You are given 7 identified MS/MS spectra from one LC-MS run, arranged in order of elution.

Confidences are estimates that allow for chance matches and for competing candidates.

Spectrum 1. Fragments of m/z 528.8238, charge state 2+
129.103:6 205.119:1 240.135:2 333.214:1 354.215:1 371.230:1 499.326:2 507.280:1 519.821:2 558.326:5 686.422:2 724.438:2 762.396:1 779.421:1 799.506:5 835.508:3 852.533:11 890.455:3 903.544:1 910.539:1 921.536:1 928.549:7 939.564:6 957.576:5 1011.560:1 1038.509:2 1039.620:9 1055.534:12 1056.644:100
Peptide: KELKPQKSV - 0.99
Chemical formula: C47H85N13O14 | Calculated monoisotopic mass: 1055.6339 Da | Intensity explained: 77% | From protein: DNA topoisomerase 2-alpha (TOP2A, P11388) | Precursor neutral mass: 1055.633 Da | Order not fixed by the main ion series: P5-Q6
Peak labels: 205.119 (y2) | 240.135 (b2-H2O) | 333.214 (y3) | 354.215 (int. KPQ) | 371.230 (b3) | 499.326 (b4) | 519.821 (p-H2O 2+) | 558.326 (y5) | 686.422 (y6) | 724.438 (b6) | 799.506 (y7) | 835.508 (b7-NH3) | 852.533 (b7) | 910.539 (y8-H2O) | 928.549 (y8) | 939.564 (b8) | 1056.644 (p)

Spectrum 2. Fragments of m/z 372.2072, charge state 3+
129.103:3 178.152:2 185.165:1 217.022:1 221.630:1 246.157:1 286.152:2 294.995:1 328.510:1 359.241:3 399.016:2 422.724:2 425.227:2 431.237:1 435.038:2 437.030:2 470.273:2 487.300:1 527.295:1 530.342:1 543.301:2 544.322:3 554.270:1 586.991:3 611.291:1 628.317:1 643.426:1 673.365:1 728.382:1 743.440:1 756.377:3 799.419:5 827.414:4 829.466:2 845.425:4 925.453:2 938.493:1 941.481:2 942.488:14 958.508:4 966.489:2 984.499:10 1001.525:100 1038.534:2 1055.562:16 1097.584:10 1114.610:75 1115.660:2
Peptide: REREGQARL - 0.90
Chemical formula: C44H79N19O15 | Calculated monoisotopic mass: 1113.6003 Da | Intensity explained: 38% | From protein: Ras association domain-containing protein 7 (RASSF7, Q02833) | Precursor neutral mass: 1113.600 Da | Order not fixed by the main ion series: R8-L9
Peak labels: 221.630 (b3 2+) | 286.152 (b2) | 359.241 (y3) | 425.227 (b3-NH3) | 470.273 (y4-NH3) | 487.300 (y4) | 527.295 (y5-NH3) | 544.322 (y5) | 554.270 (b4-NH3) | 611.291 (b5-NH3) | 628.317 (b5) | 673.365 (y6) | 728.382 (a6) | 756.377 (b6) | 799.419 (a7) | 827.414 (b7) | 829.466 (y7) | 941.481 (y8-NH3) | 958.508 (y8) | 966.489 (b8-NH3) | 1114.610 (p)

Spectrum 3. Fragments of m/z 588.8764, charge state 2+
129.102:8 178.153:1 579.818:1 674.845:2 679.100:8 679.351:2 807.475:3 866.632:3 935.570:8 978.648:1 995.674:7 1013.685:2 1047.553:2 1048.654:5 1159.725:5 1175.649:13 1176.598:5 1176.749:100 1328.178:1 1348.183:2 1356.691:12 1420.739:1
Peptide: KLKKRVLEY - 0.90
Chemical formula: C55H97N15O13 | Calculated monoisotopic mass: 1175.7390 Da | Intensity explained: 66% | From protein: Lon protease homolog 2, peroxisomal (LONP2, Q86WA8) | Precursor neutral mass: 1175.738 Da | Order not fixed by the main ion series: K4-L7
Peak labels: 807.475 (y6) | 866.632 (b7) | 935.570 (y7) | 978.648 (b8-NH3) | 995.674 (b8) | 1048.654 (y8) | 1176.749 (p)

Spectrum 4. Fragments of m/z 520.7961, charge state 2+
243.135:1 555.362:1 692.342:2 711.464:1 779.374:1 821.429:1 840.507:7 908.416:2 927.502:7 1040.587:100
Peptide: AEERPRVAL - 0.90
Chemical formula: C44H77N15O14 | Calculated monoisotopic mass: 1039.5774 Da | Intensity explained: 89% | From protein: Disco-interacting protein 2 homolog B (DIP2B, Q9P265) | Precursor neutral mass: 1039.578 Da | Order not fixed by the main ion series: A1-E2, P5-L9
Peak labels: 555.362 (y5) | 711.464 (y6) | 821.429 (b7-NH3) | 840.507 (y7) | 1040.587 (p)

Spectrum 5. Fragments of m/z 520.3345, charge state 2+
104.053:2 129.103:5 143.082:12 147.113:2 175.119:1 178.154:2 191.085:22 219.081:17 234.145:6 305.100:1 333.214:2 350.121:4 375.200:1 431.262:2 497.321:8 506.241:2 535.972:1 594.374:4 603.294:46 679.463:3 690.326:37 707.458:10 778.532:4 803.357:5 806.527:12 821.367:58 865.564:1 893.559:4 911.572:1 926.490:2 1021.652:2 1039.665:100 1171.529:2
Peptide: RLLNPLVSK - 0.90
Chemical formula: C47H86N14O12 | Calculated monoisotopic mass: 1038.6550 Da | Intensity explained: 42% | From protein: Nucleolar protein 10 (NOL10, Q9BSC4) | Precursor neutral mass: 1038.654 Da | Order not fixed by the main ion series: R1-N4
Peak labels: 129.103 (y1-H2O) | 147.113 (y1) | 234.145 (y2) | 333.214 (y3) | 497.321 (b4) | 594.374 (b5) | 679.463 (a6) | 707.458 (b6) | 778.532 (a7) | 806.527 (b7) | 865.564 (a8) | 893.559 (b8) | 1039.665 (p)

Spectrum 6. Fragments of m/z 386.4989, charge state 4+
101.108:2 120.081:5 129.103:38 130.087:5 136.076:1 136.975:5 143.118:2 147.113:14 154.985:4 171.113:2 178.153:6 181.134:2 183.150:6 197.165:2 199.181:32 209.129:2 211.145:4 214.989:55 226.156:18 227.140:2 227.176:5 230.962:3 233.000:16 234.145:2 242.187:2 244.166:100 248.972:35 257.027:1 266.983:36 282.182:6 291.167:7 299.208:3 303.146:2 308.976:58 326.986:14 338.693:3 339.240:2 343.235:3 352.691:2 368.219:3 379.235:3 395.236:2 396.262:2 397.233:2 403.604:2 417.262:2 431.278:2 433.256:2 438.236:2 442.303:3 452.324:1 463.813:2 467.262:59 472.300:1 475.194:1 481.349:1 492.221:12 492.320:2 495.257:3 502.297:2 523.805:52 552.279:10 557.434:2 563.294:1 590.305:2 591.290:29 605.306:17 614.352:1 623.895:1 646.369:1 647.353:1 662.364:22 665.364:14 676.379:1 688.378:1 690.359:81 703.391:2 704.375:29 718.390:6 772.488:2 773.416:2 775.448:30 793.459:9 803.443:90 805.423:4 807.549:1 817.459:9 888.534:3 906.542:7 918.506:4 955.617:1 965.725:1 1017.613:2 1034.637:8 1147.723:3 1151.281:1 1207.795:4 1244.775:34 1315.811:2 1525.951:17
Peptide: KVAPLKIKLGGFGSK - 0.99
Chemical formula: C73H127N19O17 | Calculated monoisotopic mass: 1541.9657 Da | Intensity explained: 20% | From protein: Chromodomain-helicase-DNA-binding protein 4 (CHD4, Q14839) | Precursor neutral mass: 1541.966 Da | Order not fixed by the main ion series: none
Peak labels: 101.108 (a1) | 120.081 (immonium F) | 129.103 (y1-H2O) | 130.087 (y1-NH3) | 147.113 (y1) | 211.145 (b2-NH3) | 234.145 (y2) | 282.182 (b3-NH3) | 291.167 (y3) | 299.208 (b3) | 379.235 (b4-NH3) | 396.262 (b4) | 397.233 (y8 2+) | 438.236 (y4) | 472.300 (y14 3+) | 492.320 (b5-NH3) | 495.257 (y5) | 552.279 (y6) | 647.353 (y7-H2O) | 665.364 (y7) | 775.448 (y8-H2O) | 793.459 (y8) | 888.534 (y9-H2O) | 906.542 (y9) | 1017.613 (y10-NH3) | 1034.637 (y10) | 1147.723 (y11) | 1244.775 (y12) | 1315.811 (y13)

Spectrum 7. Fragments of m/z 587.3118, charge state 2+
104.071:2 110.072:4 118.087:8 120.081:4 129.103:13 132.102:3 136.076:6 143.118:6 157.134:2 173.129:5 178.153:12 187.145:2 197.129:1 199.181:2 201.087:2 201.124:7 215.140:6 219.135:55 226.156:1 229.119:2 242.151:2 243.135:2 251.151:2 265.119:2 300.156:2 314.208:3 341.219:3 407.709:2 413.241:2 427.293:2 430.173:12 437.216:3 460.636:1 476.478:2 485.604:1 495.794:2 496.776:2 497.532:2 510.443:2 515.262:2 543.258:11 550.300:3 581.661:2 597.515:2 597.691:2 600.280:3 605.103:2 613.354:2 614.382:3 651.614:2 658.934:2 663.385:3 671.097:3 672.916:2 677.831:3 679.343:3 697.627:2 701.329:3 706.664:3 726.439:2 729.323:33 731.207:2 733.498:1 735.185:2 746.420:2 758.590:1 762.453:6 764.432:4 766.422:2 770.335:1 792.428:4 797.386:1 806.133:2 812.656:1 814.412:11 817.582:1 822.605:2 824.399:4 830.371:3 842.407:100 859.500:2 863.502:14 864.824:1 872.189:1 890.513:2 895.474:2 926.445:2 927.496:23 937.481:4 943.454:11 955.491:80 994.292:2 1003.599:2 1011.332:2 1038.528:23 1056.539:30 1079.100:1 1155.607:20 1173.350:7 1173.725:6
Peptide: YEHLGELLTV - 0.99
Chemical formula: C54H84N12O17 | Calculated monoisotopic mass: 1172.6077 Da | Intensity explained: 69% | From protein: WASH complex subunit 4 (WASHC4, Q2M389) | Precursor neutral mass: 1172.609 Da | Order not fixed by the main ion series: Y1-H3
Peak labels: 110.072 (immonium H) | 118.087 (y1) | 136.076 (immonium Y) | 187.145 (int. LT-CO) | 197.129 (int. LT-H2O) | 201.124 (y2-H2O) | 215.140 (int. LT) | 219.135 (y2) | 243.135 (int. EL) | 251.151 (int. HL) | 265.119 (a2) | 300.156 (int. LGE) | 314.208 (y3-H2O) | 413.241 (int. LGEL) | 427.293 (y4-H2O) | 430.173 (b3) | 437.216 (int. EHLG) | 496.776 (y9-H2O 2+) | 515.262 (a4) | 543.258 (b4) | 600.280 (b5) | 613.354 (y6-H2O) | 701.329 (a6) | 726.439 (y7-H2O) | 729.323 (b6) | 814.412 (a7) | 824.399 (b7-H2O) | 842.407 (b7) | 863.502 (y8-H2O) | 927.496 (a8) | 937.481 (b8-H2O) | 955.491 (b8) | 1038.528 (b9-H2O) | 1056.539 (b9)

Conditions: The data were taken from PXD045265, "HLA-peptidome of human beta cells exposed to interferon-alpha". Origin (species): Homo sapiens. Sample conditions: strain: ECN90 beta-cell line; material: pancreatic beta cells; treatment: interferon-alpha; fraction: odd HPLC fractions pool. No protease was used to prepare these peptides. MS/MS acquired on Q Exactive HF.